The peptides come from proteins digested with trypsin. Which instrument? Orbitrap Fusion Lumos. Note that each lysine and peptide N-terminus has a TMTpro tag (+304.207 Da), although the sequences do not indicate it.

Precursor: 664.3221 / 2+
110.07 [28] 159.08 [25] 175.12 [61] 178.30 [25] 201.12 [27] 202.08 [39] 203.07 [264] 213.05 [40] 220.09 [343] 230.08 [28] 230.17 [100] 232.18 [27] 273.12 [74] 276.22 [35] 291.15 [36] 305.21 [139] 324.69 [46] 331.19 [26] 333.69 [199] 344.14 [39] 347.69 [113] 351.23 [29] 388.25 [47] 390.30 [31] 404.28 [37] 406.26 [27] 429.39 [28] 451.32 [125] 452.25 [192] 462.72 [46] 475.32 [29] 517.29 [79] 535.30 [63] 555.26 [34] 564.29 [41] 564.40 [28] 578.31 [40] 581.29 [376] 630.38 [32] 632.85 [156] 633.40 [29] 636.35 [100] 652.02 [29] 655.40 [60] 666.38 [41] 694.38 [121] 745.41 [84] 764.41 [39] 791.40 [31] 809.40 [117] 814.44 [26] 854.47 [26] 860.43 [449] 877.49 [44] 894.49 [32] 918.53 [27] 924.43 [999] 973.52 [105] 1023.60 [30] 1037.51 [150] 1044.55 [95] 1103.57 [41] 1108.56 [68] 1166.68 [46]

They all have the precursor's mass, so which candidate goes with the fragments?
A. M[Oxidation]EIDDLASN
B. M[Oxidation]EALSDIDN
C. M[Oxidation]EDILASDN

A fits best.

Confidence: 0.99
Interpreted peaks: 159.08 int AS, 202.08 y2-18, 203.07 y2-17, 220.09 y2, 273.12 y3-18, 305.21 cleaved tag, 344.14 int IDD, 452.25 b1, 517.29 b2-64, 581.29 b2, 630.38 b3-64, 666.38 a3, 694.38 b3, 745.41 b4-64, 791.40 b4-18, 809.40 b4, 860.43 b5-64, 924.43 b5, 973.52 b6-64, 1037.51 b6, 1044.55 b7-64